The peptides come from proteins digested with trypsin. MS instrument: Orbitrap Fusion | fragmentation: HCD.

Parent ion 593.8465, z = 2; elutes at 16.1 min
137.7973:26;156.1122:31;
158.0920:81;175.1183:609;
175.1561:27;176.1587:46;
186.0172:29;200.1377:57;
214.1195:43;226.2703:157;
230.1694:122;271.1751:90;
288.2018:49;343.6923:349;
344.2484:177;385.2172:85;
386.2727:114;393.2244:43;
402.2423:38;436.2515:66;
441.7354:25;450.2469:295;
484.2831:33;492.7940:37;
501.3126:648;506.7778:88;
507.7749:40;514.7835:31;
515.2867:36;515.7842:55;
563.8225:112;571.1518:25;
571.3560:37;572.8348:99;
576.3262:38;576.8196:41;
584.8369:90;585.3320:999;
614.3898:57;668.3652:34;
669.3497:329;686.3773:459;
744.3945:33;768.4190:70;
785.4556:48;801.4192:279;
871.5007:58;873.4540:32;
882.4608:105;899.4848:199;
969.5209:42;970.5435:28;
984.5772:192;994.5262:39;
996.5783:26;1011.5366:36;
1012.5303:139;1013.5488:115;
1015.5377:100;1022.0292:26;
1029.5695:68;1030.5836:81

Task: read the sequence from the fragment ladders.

The neutral mass calculated from the precursor m/z 593.8465 and charge 2+ is 1185.678 Da.

y ions, from the C-terminus, starting at water plus a proton (19.018):
y1 175.1183: +156.1005 = R
y2 288.2018: +113.0835 = L/I
y3 402.2423: +114.0405 = N
y4 501.3126: +99.0703 = V
y 744.3945: +243.0819 = maybe D + Q, or E + N, or G + W; order not shown
y 801.4192: +57.0247 = G
From the last y ion to the whole peptide (MH+): 385.27 = R with the terminal +229.16

b series | from N-terminus | start H+ (1.007):
b1 386.2727: +385.2654 = R with the terminal +229.16
b 571.3560: +185.0833 = maybe A + N, or G + Q; order not shown
b 686.3773: +115.0213 = D
b 899.4848: +213.1075 = maybe G + R, or N + V; order not shown
From the last b ion up to MH+ less water: 269.19 = maybe L/I + R; order not shown

Joining the ladders at b 571.3560 and y 744.3945: 128.06 = maybe Q, or A + G; order not shown

These steps get as far as (+229.16)-RG[128.06 Da]DVNLR, leaving the gaps open. L = Leu or Ile.

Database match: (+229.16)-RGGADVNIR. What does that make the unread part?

GA accounts for the 128.06 gap (calc. 128.059).
The peptide's calculated mass is 1185.678 Da.

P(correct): 99%
Assigned peaks:
y1: 175.12
y2: 288.20
y3: 402.24
y4: 501.31
y7: 744.39
y8: 801.42
b1: 386.27
b4: 571.36
b5: 686.38
b5 2+: 343.69
b6 2+: 393.22
b7: 899.48
b7 2+: 450.25
y1-NH3: 158.09
y2-NH3: 271.18
y3-NH3: 385.22
y4-NH3: 484.28
b5-H2O: 668.37
b5-NH3: 669.35
b6-NH3: 768.42
b7-NH3: 882.46
b7-NH3 2+: 441.74
parent-H2O 2+: 584.84
parent-NH3 2+: 585.33
VN internal: 214.12
intact tag: 230.17